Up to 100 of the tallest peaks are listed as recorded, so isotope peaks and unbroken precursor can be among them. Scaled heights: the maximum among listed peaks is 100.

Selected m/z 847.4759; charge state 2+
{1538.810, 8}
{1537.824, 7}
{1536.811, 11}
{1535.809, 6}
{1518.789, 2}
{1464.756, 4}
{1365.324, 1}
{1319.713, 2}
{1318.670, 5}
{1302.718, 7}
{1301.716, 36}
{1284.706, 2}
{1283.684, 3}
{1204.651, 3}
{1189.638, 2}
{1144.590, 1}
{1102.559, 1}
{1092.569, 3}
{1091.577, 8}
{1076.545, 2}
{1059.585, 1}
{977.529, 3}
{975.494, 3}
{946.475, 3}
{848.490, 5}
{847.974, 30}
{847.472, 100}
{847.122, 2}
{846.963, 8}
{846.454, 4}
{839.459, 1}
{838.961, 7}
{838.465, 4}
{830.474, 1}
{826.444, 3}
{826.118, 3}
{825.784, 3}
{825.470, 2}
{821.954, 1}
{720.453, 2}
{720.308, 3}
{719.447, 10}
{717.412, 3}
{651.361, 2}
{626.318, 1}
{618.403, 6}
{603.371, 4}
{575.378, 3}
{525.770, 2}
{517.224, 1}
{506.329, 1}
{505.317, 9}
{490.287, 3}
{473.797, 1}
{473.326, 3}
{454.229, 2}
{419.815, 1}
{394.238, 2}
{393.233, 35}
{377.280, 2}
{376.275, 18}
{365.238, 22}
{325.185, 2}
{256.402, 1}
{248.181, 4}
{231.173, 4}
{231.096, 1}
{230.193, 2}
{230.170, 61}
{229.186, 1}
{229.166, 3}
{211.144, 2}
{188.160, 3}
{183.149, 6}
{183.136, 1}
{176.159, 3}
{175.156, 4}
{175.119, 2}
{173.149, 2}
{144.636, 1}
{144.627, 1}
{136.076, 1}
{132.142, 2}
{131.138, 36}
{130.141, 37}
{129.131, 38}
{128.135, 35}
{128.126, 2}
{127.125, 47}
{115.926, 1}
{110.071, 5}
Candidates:
- [TMT6plex]-YPINEETLEK[TMT6plex] (confidence 99%)
Modifications: a TMT 6/10/11-plex tag on the N-terminus and a TMT 6/10/11-plex tag on K10; Bond coverage: 8 of 9; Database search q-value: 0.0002; Order not shown by the fragments: none
Peak identities: 127.125 [tag reporter]; 128.126 [tag reporter]; 128.135 [tag reporter]; 129.131 [tag reporter]; 130.141 [tag reporter]; 131.138 [tag reporter]; 132.142 [tag reporter iso1]; 136.076 [immonium Y]; 183.149 [int(PI-28)]; 211.144 [int(PI)]; 230.170 [intact tag]; 231.096 [int(ET)]; 231.173 [intact tag iso1]; 325.185 [int(PIN)]; 365.238 [a1]; 376.275 [y1]; 377.280 [y1 iso1]; 393.233 [b1]; 394.238 [b1 iso1]; 454.229 [int(PINE)]; 490.287 [b2]; 505.317 [y2]; 575.378 [a3]; 603.371 [b3]; 618.403 [y3]; 651.361 [y9(2+)]; 717.412 [b4]; 719.447 [y4]; 720.453 [y4 iso1]; 830.474 [y5-18]; 838.465 [precursor-18(2+)]; 838.961 [precursor-17(2+)]; 839.459 [precursor-17(2+) iso1]; 847.472 [precursor(2+)]; 847.974 [precursor(2+) iso1]; 975.494 [b6]; 977.529 [y6]; 1076.545 [b7]; 1091.577 [y7]; 1189.638 [b8]; 1204.651 [y8]; 1301.716 [y9]; 1302.718 [y9 iso1]; 1318.670 [b9]

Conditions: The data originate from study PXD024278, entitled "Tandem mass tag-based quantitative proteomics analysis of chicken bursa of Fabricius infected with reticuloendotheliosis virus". Sample: Gallus gallus. The study examines how reticuloendotheliosis virus infection changes the proteome of the chicken bursa of Fabricius over time. Uninfected control chickens were compared with chickens 7, 14, 21 and 28 days after intraperitoneal infection, three chickens per group, using TMT labelling with all groups pooled in each multiplexed set. Experimental condition: strain: specific-pathogen-free chicken; material: bursa of Fabricius; fraction: 5. The sample was digested using trypsin. Which instrument and fragmentation? Q Exactive Plus and HCD.